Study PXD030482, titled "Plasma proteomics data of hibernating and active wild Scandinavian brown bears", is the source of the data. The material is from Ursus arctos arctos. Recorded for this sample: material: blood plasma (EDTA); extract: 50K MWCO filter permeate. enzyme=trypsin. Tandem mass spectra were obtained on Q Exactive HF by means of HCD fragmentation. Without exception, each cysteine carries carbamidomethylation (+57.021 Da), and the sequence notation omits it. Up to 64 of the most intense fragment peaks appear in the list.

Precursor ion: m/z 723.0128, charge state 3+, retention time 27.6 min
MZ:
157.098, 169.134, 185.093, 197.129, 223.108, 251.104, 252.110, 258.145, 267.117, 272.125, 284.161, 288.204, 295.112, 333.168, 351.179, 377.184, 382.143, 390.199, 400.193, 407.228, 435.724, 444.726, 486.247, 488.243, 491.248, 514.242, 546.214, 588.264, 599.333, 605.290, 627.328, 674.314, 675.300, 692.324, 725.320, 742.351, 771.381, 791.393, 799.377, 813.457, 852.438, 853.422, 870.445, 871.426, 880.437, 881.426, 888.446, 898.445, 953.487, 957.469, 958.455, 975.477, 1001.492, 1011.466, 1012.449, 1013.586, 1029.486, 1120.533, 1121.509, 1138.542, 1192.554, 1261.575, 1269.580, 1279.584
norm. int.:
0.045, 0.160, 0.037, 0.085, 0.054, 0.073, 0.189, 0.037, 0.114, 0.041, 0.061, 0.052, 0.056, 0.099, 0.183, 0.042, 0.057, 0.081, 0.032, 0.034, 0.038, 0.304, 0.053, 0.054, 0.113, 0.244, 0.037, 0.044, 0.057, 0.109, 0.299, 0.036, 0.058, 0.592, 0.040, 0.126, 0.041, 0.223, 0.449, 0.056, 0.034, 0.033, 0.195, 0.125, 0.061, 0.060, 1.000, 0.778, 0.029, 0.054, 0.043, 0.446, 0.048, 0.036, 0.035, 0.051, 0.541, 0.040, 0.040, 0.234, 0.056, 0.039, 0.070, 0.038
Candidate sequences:
1) HNVYIN(+0.98)GVMYSPVSNTNEK (99%)
Modifications: deamidation on N6; Formula: C94H143N25O32S; Calculated monoisotopic mass: 2166.0052 Da; Precursor error: +5.3 ppm; Order not shown by the fragments: H1-N2, N17-K19
Interpreted peaks: 157.098: internal GV, 169.134: internal PV-CO, 185.093: internal SP, 197.129: internal PV, 223.108: internal YS-CO, 251.104: internal YS, 252.110: b2, 258.145: y2-H2O, 267.117: internal MY-CO, 272.125: internal N(+0.98)GV, 284.161: internal SPV, 295.112: internal MY, 333.168: b3-H2O, 351.179: b3, 377.184: internal NVY, 382.143: internal MYS, 390.199: y3, 400.193: b7 2+, 435.724: y8-H2O 2+, 444.726: y8 2+, 486.247: a4, 488.243: y9 2+, 491.248: y4, 514.242: b4, 588.264: y5-NH3, 599.333: a5, 605.290: y5, 627.328: b5, 674.314: y6-H2O, 675.300: y6-NH3, 692.324: y6, 742.351: b6, 771.381: a7, 791.393: y7, 799.377: b7, 870.445: a8, 871.426: y8-NH3, 880.437: b8-H2O, 881.426: b8-NH3, 888.446: y8, 898.445: b8, 957.469: y9-H2O, 958.455: y17 2+, 975.477: y9, 1001.492: a9, 1011.466: b9-H2O, 1029.486: b9, 1120.533: y10-H2O, 1121.509: y10-NH3, 1138.542: y10, 1192.554: b10, 1261.575: b11-H2O, 1269.580: y11, 1279.584: b11